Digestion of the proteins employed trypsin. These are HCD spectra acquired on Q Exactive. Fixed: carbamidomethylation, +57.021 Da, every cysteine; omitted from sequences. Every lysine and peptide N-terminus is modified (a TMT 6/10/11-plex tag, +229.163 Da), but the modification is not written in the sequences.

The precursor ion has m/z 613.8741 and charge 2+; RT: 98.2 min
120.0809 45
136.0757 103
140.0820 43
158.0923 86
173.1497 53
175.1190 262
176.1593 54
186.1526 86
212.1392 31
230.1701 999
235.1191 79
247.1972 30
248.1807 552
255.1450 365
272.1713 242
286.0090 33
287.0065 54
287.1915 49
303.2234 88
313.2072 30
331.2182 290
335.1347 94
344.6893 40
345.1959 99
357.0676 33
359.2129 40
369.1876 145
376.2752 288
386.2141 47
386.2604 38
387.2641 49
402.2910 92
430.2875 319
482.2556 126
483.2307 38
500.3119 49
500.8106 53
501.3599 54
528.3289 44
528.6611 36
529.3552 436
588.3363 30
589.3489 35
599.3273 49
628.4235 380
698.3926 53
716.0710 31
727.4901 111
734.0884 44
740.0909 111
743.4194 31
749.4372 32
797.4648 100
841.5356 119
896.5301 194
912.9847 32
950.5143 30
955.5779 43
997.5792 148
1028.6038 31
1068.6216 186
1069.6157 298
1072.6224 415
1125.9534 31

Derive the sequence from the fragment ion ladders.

A neutral mass of 1225.734 Da follows from the precursor at m/z 613.8741 with charge 2+.

y series (read from the C-terminus; start 19.018, water plus a proton):
y1 175.1190: +156.1012 = R
y2 272.1713: +97.0523 = P
y3 386.2141: +114.0428 = N
y5 599.3273: +213.1132 = a gap that could be G + R, or N + V
y6 698.3926: +99.0653 = V
y7 797.4648: +99.0722 = V
y8 896.5301: +99.0653 = V
Between the last y ion and the whole peptide (MH+): 330.21 = T with the terminal +229.16

b ions in order from the N-terminus, measured from a proton (1.007):
b1 331.2182: +330.2109 = T with the terminal +229.16
b2 430.2875: +99.0693 = V
b3 529.3552: +99.0677 = V
b4 628.4235: +99.0683 = V
b5 727.4901: +99.0666 = V
b6 841.5356: +114.0455 = N
b7 955.5779: +114.0423 = N
Gap from the last b ion to MH+ - H2O: 253.15 = a gap that could be P + R

Matched to TVVVVNNPR, 1225.735 Da calc.

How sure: near certain, 99%
Assignments:
158.09	y(1)-NH3
175.12	y(1)
230.17	intact tag
255.15	y(2)-NH3
272.17	y(2)
303.22	a(1)
331.22	b(1)
369.19	y(3)-NH3
386.21	y(3)
402.29	a(2)
430.29	b(2)
483.23	y(4)-NH3
501.36	a(3)
529.36	b(3)
599.33	y(5)
628.42	b(4)
698.39	y(6)
727.49	b(5)
797.46	y(7)
841.54	b(6)
896.53	y(8)
955.58	b(7)